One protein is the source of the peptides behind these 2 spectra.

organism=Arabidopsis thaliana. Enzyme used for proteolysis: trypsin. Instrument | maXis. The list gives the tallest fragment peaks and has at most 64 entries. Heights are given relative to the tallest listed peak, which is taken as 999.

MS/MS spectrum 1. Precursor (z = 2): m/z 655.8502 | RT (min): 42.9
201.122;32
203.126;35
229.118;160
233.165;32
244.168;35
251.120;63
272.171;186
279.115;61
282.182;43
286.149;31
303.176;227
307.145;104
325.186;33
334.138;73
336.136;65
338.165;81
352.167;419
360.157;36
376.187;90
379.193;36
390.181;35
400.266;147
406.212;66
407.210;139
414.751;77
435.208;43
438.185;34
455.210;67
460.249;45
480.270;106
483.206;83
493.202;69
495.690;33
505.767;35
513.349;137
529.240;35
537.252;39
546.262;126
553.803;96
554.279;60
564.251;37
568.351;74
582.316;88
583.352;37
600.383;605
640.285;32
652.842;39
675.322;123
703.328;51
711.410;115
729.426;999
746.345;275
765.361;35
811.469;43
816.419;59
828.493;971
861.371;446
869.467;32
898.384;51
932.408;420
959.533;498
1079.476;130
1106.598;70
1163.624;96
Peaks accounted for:
m/z 272.171: y2
m/z 400.266: y3
m/z 513.349: y4
m/z 600.383: y5
m/z 729.426: y6
m/z 828.493: y7
m/z 414.751: y7 2+
m/z 959.533: y8
m/z 480.270: y8 2+
m/z 1106.598: y9
m/z 553.803: y9 2+
m/z 1163.624: y10
m/z 582.316: y10 2+
m/z 352.167: b3
m/z 483.206: b4
m/z 583.352: y5-NH3
m/z 711.410: y6-H2O
m/z 811.469: y7-NH3
m/z 455.210: a4
m/z 201.122: SL internal
m/z 251.120: FM-CO internal
m/z 279.115: FM internal
m/z 336.136: GFM internal
m/z 360.157: MVE internal
m/z 435.208: GFMV internal
Call: FGFMVESLKPR (0.99)
Probable co-eluting peptide: DLFADAEQDQR (2+, m/z 654.30): b2 229.118, y2 303.176, b3 376.187, y4 546.262, y6 746.345, y7 861.371, y8 932.408, y9 1079.476

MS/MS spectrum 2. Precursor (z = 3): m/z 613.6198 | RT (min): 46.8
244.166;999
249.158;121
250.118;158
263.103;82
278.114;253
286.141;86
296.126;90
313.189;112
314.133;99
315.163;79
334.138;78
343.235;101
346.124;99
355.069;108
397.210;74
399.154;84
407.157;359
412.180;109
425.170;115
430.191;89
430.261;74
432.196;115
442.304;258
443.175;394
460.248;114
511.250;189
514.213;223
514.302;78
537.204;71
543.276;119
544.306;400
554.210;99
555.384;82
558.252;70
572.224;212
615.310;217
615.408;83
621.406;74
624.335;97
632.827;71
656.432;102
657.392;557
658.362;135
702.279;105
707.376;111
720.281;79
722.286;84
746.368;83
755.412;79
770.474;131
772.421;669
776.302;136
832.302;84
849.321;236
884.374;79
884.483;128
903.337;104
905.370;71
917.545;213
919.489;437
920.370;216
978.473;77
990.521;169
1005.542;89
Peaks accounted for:
m/z 244.166: y2
m/z 343.235: y3
m/z 430.261: y4
m/z 544.306: y5
m/z 657.392: y6
m/z 772.421: y7
m/z 919.489: y8
m/z 460.248: y8 2+
m/z 990.521: y9
m/z 278.114: b2
m/z 407.157: b3
m/z 720.281: b6
m/z 849.321: b7
m/z 920.370: b8
m/z 702.279: b6-H2O
m/z 832.302: b7-NH3
m/z 903.337: b8-NH3
m/z 250.118: a2
m/z 263.103: FD internal
m/z 296.126: EPS-H2O internal
m/z 314.133: EPS internal
m/z 334.138: AFD internal
m/z 346.124: SEE internal
m/z 430.191: DINS internal
m/z 443.175: EPSE internal
m/z 514.213: PSEEA internal
Call: NYEPSEEAFDINSVPK (0.99)

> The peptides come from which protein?
Coatomer subunit gamma (At4g34450, Q0WW26).

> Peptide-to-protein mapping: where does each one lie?
FGFMVESLKPR (503-513), NYEPSEEAFDINSVPK (573-588).

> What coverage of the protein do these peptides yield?
Sequence coverage is 3% (27 of 886 residues).